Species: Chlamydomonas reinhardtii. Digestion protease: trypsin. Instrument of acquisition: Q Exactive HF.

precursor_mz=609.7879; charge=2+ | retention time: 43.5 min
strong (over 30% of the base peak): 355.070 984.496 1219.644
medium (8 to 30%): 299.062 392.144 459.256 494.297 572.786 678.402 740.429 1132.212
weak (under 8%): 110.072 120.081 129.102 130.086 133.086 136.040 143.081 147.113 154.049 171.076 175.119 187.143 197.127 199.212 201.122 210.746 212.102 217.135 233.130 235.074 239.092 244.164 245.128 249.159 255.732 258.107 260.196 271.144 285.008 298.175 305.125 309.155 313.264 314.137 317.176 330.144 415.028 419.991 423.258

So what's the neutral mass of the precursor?
1217.561 Da, where the mass equals 2 times (m/z − 1.00728).

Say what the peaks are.
y_1 +K 147.113, y_2 +L 260.196, y_3 +Y 423.258, y_4 +A 494.297, y_6 +FV 740.429, y_8 +DE 984.496, b_2 +SM[Oxidation] 235.074, y_1-18 129.102, y_1-17 130.086, b_2-64 171.076, DEF internal 392.144, imm. F 120.081

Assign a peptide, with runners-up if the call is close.
SM[Oxidation]DEFVAYLK (confidence 0.99)

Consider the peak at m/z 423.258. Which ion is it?
The peak at m/z 423.258 is assigned to y_3, which represents the last 3 residues (YLK), charge 1+.

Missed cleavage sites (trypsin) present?
No, none.

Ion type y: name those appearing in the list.
y1, y2, y3, y4, y6 and y8.